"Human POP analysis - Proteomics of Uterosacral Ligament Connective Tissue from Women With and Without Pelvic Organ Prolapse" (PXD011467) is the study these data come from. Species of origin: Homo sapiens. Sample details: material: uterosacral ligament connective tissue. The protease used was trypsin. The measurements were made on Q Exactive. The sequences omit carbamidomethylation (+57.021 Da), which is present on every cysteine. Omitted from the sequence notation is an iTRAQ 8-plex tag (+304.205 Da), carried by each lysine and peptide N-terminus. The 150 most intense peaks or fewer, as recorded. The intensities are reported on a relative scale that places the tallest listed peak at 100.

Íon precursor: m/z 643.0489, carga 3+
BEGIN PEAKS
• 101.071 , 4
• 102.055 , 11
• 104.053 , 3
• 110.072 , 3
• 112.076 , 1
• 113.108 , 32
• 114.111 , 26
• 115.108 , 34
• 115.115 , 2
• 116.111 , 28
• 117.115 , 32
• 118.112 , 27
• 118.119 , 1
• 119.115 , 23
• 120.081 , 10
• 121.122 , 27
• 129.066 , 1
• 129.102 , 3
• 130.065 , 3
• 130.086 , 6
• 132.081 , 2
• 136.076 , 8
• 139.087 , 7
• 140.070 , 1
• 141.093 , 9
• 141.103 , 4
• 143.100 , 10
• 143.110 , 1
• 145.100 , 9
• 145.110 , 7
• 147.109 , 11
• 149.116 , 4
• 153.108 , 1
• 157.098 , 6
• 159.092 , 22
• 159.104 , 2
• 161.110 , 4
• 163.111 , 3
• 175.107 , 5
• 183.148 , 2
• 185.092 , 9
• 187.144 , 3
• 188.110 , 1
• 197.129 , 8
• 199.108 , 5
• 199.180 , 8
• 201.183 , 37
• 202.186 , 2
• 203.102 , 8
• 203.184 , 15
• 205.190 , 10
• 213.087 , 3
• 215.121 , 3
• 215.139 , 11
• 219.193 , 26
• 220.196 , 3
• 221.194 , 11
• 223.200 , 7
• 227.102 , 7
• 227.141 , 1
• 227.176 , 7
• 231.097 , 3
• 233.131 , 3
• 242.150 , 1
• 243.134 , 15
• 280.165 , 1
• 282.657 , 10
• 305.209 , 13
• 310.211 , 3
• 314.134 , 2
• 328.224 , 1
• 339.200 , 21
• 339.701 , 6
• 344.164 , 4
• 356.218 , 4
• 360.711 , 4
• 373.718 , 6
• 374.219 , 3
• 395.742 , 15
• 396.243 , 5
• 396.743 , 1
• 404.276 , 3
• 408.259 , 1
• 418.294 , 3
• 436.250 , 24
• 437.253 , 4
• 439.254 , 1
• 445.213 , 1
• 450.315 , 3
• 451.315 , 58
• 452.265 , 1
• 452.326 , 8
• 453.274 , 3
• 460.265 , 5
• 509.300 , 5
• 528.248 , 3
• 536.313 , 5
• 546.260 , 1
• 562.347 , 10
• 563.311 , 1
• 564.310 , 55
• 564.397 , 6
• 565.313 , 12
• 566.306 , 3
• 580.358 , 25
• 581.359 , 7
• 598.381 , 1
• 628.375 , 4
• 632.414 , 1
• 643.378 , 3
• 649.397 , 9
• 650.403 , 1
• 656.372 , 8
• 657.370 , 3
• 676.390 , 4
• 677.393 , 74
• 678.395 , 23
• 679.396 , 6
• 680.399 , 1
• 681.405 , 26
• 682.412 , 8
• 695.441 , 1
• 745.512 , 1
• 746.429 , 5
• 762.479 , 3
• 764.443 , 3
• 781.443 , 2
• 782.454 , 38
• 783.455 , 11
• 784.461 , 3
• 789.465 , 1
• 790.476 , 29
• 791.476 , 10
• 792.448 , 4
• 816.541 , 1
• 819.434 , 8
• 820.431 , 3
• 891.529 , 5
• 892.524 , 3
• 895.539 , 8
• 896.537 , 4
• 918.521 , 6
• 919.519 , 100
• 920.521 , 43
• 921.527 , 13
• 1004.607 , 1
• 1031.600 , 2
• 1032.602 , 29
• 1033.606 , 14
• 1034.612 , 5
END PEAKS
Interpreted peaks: 101.071 Imm-Q, 102.055 Imm-E, 104.053 Imm-M, 113.108 reporter, 114.111 reporter, 115.108 reporter, 115.115 reporter, 116.111 reporter, 117.115 reporter, 118.112 reporter, 118.119 reporter, 119.115 reporter, 121.122 reporter, 175.107 int. TT-CO, 185.092 int. TT-H2O, 187.144 int. IT-CO, 197.129 int. IT-H2O, 199.180 int. LL-CO, 203.102 int. TT, 213.087 int. TE-H2O, 215.139 int. IT, 227.176 int. LL, 231.097 int. TE, 242.150 int. QL, 243.134 int. LE, 305.209 intact tag, 310.211 int. IIT-H2O, 328.224 int. IIT, 356.218 int. LLE, 408.259 a1, 436.250 b1, 437.253 b1 M+1, 451.315 y1, 536.313 a2, 562.347 y2-H2O, 564.310 b2, 565.313 b2 M+1, 580.358 y2, 581.359 y2 M+1, 649.397 a3, 650.403 a3 M+1, 677.393 b3, 678.395 b3 M+1, 679.396 b3 M+2, 680.399 b3 M+3, 681.405 y3, 682.412 y3 M+1, 762.479 a4, 764.443 y4-H2O, 782.454 y4, 783.455 y4 M+1, 784.461 y4 M+2, 790.476 b4, 791.476 b4 M+1, 891.529 a5, 895.539 y5, 896.537 y5 M+1, 919.519 b5, 920.521 b5 M+1, 921.527 b5 M+2, 1004.607 a6, 1032.602 b6, 1033.606 b6 M+1, 1034.612 b6 M+2
Proposed peptide: MQLLEIITTEK (very strong, 99%)
Elemental formula: C72[13C]14H151N19[15N]2O25S; Monoisotopic mass: 1926.1321 Da; Error: -3.8 ppm; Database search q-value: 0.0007; From protein: Trifunctional enzyme subunit alpha, mitochondrial (HADHA, P40939); Position in protein: 506-516; Protein's organism: Homo sapiens; Residues the ladder does not order: none